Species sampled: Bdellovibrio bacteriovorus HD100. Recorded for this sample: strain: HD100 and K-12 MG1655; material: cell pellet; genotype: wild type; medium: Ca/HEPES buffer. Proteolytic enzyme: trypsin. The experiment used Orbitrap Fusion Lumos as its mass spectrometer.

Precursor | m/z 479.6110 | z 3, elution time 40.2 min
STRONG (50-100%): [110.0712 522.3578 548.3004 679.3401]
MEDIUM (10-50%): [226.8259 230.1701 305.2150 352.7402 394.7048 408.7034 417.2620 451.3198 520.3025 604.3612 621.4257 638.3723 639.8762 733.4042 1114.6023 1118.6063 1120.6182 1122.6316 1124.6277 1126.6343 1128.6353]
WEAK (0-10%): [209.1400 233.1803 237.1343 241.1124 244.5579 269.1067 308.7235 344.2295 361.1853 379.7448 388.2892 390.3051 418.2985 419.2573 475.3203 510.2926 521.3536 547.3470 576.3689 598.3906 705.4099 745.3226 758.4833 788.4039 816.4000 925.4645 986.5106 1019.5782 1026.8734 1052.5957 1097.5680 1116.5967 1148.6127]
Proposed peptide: (tmtpro)-NEMHVAK(tmtpro) (99%)
Modifications: a TMTpro tag on the N-terminus and a TMTpro tag on K7; Mass error: +0.6 ppm; Matched intensity: 49%; Backbone bonds with an ion: 6 of 6; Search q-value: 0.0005; Source protein: tRNA (guanine-N(1)-)-methyltransferase C-terminal domain-containing protein (Bd2118, Q6ML98); Protein's organism: Bdellovibrio bacteriovorus; Precursor neutral mass: 1435.811 Da; Residues whose order the peaks leave open: none
Assignments:
110.0712,immonium H
209.1400,int HV-CO
237.1343,int HV
241.1124,int MH-CO
269.1067,int MH
305.2150,intact tag
379.7448,y4^2
408.7034,b4^2
419.2573,b1
451.3198,y1
520.3025,a2
522.3578,y2
548.3004,b2
621.4257,y3
679.3401,b3
758.4833,y4
788.4039,a4
816.4000,b4
986.5106,b6